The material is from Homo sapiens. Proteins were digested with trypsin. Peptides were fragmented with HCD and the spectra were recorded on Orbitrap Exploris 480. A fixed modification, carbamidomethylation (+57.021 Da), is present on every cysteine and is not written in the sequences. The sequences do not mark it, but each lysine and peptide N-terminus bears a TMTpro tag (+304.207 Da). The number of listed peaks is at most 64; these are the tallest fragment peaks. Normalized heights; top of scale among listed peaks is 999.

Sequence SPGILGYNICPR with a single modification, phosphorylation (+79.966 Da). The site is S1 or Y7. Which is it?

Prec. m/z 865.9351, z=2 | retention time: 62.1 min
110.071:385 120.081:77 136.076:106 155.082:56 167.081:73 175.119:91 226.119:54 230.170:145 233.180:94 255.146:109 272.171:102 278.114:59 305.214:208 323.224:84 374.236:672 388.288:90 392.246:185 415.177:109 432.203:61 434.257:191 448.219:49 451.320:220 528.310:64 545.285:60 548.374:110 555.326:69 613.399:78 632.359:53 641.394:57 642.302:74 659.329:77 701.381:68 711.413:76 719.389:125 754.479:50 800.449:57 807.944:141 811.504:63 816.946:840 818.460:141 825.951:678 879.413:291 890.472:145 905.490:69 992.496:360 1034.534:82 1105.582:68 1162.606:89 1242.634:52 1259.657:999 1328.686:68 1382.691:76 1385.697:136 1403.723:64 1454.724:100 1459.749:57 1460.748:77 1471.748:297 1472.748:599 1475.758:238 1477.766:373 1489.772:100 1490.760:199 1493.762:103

So it is S1: S[Phospho]PGILGYNICPR. For y7 at 879.413, y8 at 992.496 and y11 at 1259.657, S1 gives a match and placement on Y7 gives none.

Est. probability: 99%
Peaks accounted for:
ion	m/z
Imm-Y	136.076
y1	175.119
y2-NH3	255.146
y2	272.171
whole tag	305.214
y3-NH3	415.177
y3	432.203
internal-LGYN	448.219
b3-H3PO4	528.310
y4	545.285
b4-H3PO4	641.394
y5-NH3	642.302
y5	659.329
b5-H3PO4	754.479
b6-H3PO4	811.504
precursor-H3PO4++	816.946
y7	879.413
y8	992.496
y9	1105.582
y10	1162.606
y11-NH3	1242.634
y11	1259.657